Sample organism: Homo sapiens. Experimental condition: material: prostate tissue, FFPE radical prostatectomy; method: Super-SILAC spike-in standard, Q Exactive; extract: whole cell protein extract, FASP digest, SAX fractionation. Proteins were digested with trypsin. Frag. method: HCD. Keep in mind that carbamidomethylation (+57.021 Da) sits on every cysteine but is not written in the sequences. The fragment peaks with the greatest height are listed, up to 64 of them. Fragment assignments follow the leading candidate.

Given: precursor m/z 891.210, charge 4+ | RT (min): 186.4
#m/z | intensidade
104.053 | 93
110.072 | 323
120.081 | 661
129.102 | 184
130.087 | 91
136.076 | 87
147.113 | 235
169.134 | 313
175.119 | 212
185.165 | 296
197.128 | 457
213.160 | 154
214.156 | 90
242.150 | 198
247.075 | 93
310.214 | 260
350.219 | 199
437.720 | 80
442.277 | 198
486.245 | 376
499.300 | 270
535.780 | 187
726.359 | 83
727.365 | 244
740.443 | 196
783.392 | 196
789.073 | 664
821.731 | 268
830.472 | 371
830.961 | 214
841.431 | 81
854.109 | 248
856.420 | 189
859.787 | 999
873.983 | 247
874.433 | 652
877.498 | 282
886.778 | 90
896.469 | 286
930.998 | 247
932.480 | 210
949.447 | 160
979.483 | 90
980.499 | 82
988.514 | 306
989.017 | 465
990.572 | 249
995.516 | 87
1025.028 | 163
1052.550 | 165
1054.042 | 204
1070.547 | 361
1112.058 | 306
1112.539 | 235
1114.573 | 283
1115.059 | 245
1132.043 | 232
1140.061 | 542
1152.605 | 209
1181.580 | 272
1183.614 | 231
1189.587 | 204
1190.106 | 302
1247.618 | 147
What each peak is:
* 120.081 = Imm-F
* 874.433 = b8+
* 1140.061 = y22++
* 989.017 = y19++ M+1
* 197.128 = int PV
* 830.472 = y16++
* 1070.547 = b10+
* 110.072 = Imm-H
* 169.134 = int PV-CO
* 988.514 = y19++
* 185.165 = int VL-CO
* 896.469 = y26+++
* 877.498 = y8+
* 499.300 = y5+
* 310.214 = int PVL
* 990.572 = y9+
* 930.998 = y18++
* 873.983 = y17++
* 727.365 = b7+
* 1183.614 = b11+
* 175.119 = y1+
* 1189.587 = y23++
* 1054.042 = y20++
* 350.219 = int VIH
* 242.150 = b2+
* 442.277 = y4+
* 740.443 = y7+
* 856.420 = b8-H2O+
* 1052.550 = b10-H2O+
* 213.160 = int VL
* 247.075 = int DM
* 104.053 = Imm-M
* 214.156 = a2+
Peptide call: QLSPTEAFPVLVGDMDNSGSLNAQVIHQLGPGLR via the M+1 peak (confidence 0.90)
Mods: none | Chemical formula: C155H250N44O50S | Calculated mass: 3559.8093 Da | Protein match: Mitochondrial import receptor subunit TOM40 homolog (TOMM40, O96008) | Precursor neutral mass: 3560.811 Da (M+1 peak) | Order not fixed by the main ion series: Q1-L2, S3-A7, P9-V10, G13-D14, G19-V25, Q28-L29, P31-L33